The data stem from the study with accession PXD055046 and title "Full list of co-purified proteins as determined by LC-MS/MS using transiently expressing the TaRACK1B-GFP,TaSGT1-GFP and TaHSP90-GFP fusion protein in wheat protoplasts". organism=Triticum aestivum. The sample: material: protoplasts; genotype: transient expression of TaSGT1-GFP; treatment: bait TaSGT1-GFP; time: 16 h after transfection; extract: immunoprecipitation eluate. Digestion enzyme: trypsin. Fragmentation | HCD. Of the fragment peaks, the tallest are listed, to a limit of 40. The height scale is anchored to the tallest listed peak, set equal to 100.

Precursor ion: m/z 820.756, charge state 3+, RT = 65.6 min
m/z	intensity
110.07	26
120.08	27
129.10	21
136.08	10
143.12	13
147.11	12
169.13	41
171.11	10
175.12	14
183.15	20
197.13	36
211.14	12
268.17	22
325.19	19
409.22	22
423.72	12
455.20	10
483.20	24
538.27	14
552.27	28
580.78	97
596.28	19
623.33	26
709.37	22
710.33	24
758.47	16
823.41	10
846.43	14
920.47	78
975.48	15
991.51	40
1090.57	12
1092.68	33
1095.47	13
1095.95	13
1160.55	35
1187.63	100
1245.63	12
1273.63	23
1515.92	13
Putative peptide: (-17.03)-QSFHILHEQGIPVAPLWDSFR [99%]
Molecular formula: C116H166N30O30 | Matched intensity: 81% | Cleavages seen: 15 of 20 | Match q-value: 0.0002 | Measured neutral mass: 2459.246 Da | Stretches of unproven order: Q1-H4, W17-D18, S19-F20
Fragment ions:
110.07	26	Imm-H
120.08	27	Imm-F
129.10	21	?
136.08	10	?
143.12	13	int GI-CO
147.11	12	?
169.13	41	int PV-CO
171.11	10	int GI
175.12	14	y1
183.15	20	int IP-CO
197.13	36	int PV
211.14	12	int IP
268.17	22	int GIP
325.19	19	?
409.22	22	y3
423.72	12	b7(2+)
455.20	10	a4
483.20	24	b4
538.27	14	?
552.27	28	b9(2+)
580.78	97	b10(2+)
596.28	19	b5
623.33	26	?
709.37	22	b6
710.33	24	y5
758.47	16	?
823.41	10	y6
846.43	14	b7
920.47	78	y7
975.48	15	b8
991.51	40	y8
1090.57	12	y9
1092.68	33	?
1095.47	13	?
1095.95	13	?
1160.55	35	b10
1187.63	100	y10
1245.63	12	a11
1273.63	23	b11
1515.92	13	?